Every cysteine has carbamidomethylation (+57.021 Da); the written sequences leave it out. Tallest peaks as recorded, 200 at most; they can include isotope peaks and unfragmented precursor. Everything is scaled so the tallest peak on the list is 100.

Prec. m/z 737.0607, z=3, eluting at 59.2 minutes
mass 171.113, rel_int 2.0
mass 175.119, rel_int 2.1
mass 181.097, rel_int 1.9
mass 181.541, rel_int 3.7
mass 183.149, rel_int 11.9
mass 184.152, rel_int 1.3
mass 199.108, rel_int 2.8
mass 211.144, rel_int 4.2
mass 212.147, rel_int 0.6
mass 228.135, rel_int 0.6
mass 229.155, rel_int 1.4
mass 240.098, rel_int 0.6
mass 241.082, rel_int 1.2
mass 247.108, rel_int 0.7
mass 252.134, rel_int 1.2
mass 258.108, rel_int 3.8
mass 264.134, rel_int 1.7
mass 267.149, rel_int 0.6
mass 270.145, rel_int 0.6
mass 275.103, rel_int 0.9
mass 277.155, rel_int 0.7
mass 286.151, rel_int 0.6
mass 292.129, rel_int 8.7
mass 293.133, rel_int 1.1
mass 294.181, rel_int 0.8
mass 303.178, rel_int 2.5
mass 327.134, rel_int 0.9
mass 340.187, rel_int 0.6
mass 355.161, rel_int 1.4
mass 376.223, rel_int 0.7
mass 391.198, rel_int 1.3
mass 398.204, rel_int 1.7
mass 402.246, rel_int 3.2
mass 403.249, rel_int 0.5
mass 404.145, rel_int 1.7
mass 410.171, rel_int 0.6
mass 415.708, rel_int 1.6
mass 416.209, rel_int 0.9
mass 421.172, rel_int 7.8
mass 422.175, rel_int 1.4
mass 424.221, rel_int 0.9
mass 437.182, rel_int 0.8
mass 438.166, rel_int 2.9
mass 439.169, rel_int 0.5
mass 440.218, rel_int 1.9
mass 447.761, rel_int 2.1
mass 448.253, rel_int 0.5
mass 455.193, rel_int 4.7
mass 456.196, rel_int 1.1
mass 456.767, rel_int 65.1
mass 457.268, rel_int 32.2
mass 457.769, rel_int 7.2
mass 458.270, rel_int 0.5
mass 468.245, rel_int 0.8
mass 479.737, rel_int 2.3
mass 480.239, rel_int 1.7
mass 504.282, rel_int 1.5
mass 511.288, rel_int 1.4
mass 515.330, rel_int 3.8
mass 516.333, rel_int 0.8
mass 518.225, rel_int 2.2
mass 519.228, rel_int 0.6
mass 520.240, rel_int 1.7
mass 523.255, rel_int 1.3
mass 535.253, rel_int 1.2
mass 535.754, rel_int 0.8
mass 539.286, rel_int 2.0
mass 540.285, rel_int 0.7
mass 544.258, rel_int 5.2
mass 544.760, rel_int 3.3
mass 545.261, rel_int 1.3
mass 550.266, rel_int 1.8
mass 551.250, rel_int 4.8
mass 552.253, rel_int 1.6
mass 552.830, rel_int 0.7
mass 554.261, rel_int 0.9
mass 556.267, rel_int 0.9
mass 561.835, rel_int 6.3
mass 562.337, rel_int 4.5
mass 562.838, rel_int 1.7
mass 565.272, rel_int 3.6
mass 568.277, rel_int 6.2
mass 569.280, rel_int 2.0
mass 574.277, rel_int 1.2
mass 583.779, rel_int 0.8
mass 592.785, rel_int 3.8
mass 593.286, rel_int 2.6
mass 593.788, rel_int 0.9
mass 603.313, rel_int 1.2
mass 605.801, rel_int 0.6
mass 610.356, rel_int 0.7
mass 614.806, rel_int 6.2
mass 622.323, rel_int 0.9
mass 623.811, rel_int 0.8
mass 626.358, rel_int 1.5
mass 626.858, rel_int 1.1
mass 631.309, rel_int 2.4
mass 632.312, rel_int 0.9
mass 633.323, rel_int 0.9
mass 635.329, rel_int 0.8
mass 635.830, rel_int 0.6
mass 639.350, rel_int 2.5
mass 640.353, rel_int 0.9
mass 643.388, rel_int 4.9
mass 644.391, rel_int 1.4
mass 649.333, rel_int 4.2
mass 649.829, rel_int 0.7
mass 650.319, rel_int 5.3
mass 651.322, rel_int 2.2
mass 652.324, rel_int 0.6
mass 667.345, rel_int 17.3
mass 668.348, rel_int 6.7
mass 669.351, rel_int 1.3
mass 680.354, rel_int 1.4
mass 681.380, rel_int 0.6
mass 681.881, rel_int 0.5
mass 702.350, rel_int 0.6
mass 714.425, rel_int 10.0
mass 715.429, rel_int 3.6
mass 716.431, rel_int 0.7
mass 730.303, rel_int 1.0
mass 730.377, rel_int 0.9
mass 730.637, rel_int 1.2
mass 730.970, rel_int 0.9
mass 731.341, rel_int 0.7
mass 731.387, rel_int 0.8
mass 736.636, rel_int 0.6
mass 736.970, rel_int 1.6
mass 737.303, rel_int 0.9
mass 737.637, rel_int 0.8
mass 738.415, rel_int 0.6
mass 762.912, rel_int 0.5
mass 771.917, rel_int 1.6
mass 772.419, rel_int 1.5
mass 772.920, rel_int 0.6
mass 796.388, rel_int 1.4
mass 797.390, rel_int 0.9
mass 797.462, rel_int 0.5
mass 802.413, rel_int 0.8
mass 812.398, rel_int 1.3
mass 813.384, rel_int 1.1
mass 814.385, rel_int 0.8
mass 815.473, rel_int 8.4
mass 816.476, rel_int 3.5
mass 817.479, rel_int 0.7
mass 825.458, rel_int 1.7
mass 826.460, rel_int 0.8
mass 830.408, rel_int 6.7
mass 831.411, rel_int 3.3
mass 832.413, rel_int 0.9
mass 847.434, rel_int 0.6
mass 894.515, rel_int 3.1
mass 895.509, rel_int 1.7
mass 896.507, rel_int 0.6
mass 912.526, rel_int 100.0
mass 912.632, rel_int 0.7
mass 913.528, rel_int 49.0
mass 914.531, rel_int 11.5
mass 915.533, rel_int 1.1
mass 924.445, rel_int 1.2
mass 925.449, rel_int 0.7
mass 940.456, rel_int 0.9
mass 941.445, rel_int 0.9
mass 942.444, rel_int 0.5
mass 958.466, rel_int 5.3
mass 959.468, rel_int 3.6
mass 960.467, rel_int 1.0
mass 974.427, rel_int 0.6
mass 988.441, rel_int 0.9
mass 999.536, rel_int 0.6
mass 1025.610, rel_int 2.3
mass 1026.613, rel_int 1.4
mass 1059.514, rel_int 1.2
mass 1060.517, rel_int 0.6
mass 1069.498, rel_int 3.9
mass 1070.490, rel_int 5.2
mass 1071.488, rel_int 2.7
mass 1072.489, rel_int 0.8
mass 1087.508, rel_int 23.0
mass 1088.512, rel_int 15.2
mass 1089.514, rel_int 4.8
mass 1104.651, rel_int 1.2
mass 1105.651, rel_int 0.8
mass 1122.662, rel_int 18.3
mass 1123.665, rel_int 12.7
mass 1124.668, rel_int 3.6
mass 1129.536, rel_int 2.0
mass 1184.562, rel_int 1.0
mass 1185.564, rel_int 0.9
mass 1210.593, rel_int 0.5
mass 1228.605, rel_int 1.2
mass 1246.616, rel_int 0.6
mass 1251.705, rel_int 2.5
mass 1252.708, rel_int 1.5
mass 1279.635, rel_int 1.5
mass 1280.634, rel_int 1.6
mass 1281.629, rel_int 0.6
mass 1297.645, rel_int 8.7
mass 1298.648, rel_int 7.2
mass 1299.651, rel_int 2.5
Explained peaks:
175.119: y1 +R
303.178: y2 +Q
402.246: y3 +V
515.330: y4 +L
643.388: y5 +Q
714.425: y6 +A
815.473: y7 +T
912.526: y8 +P
456.767: y8++
1025.610: y9 +I
1122.662: y10 +P
561.835: y10++
1251.705: y11 +E
626.358: y11++
771.917: y13++ +YQ
292.129: b2 +QY
455.193: b3 +Y
568.277: b4 +L
667.345: b5 +V
830.408: b6 +Y
958.466: b7 +Q
1087.508: b8 +E
1184.562: b9 +P
1297.645: b10 +I
286.151: y2-NH3
797.462: y7-H2O
894.515: y8-H2O
447.761: y8-H2O++
448.253: y8-NH3++
1104.651: y10-H2O
552.830: y10-H2O++
681.380: y12-H2O++
762.912: y13-H2O++
275.103: b2-NH3
437.182: b3-H2O
438.166: b3-NH3
550.266: b4-H2O
551.250: b4-NH3
649.333: b5-H2O
650.319: b5-NH3
812.398: b6-H2O
813.384: b6-NH3
940.456: b7-H2O
941.445: b7-NH3
1069.498: b8-H2O
1070.490: b8-NH3
1279.635: b10-H2O
264.134: a2
540.285: a4
639.350: a5
802.413: a6
1059.514: a8
171.113: internal-PT-CO
181.097: internal-PT-H2O
183.149: internal-PI-CO
199.108: internal-PT
211.144: internal-PI
228.135: internal-VQ
240.098: internal-QE-H2O
252.134: internal-PTA-H2O
258.108: internal-QE
270.145: internal-PTA
277.155: internal-YL
327.134: internal-YY
340.187: internal-EPI
355.161: internal-QEP
376.223: internal-YLV
391.198: internal-VYQ
398.204: internal-PTAQ
421.172: internal-YQE
440.218: internal-YYL
468.245: internal-QEPI
504.282: internal-LVYQ
511.288: internal-PTAQL
518.225: internal-YQEP
520.240: internal-VYQE
539.286: internal-YYLV
610.356: internal-PTAQLV
184.152: internal-PI-CO M+1
212.147: internal-PI M+1
293.133: b2 M+1
403.249: y3 M+1
422.175: internal-YQE M+1
439.169: b3-NH3 M+1
456.196: b3 M+1
457.268: y8++ M+1
457.769: y8++ M+2
458.270: y8++ M+3
516.333: y4 M+1
519.228: internal-YQEP M+1
552.253: b4-NH3 M+1
562.337: y10++ M+1
562.838: y10++ M+2
569.280: b4 M+1
626.858: y11++ M+1
640.353: a5 M+1
644.391: y5 M+1
651.322: b5-NH3 M+1
652.324: b5-NH3 M+2
668.348: b5 M+1
669.351: b5 M+2
681.881: y12-H2O++ M+1
715.429: y6 M+1
716.431: y6 M+2
772.419: y13++ M+1
772.920: y13++ M+2
814.385: b6-NH3 M+1
816.476: y7 M+1
817.479: y7 M+2
831.411: b6 M+1
832.413: b6 M+2
913.528: y8 M+1
914.531: y8 M+2
915.533: y8 M+3
942.444: b7-NH3 M+1
959.468: b7 M+1
960.467: b7 M+2
1026.613: y9 M+1
1060.517: a8 M+1
1071.488: b8-NH3 M+1
1072.489: b8-NH3 M+2
1088.512: b8 M+1
1089.514: b8 M+2
1105.651: y10-H2O M+1
1123.665: y10 M+1
1124.668: y10 M+2
1185.564: b9 M+1
1252.708: y11 M+1
1280.634: b10-H2O M+1
1281.629: b10-H2O M+2
1298.648: b10 M+1
1299.651: b10 M+2
Candidate sequences:
1. QYYLVYQEPIPTAQLVQR [99%]
Mods: none
Elemental formula: C103H157N25O29
Monoisotopic mass: 2208.1579 Da
Mass error: +1.1 ppm
Share of listed intensity explained: 88%
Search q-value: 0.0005
Source protein: Proteasome subunit alpha type-2 (PSMA2, P25787)
Protein positions: 96-113
Species: Homo sapiens
Neutral mass: 2208.160 Da
Cleavage: one end was not made by the enzyme
Residues whose order the peaks leave open: Q1-Y2

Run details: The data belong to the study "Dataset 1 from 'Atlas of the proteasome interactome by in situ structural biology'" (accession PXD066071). The specimen is from Homo sapiens. Conditions of this sample: treatment: in situ SDA crosslinking with UV; fraction: SEC fraction 8. Digest: trypsin. Acquisition instrument: Orbitrap Eclipse.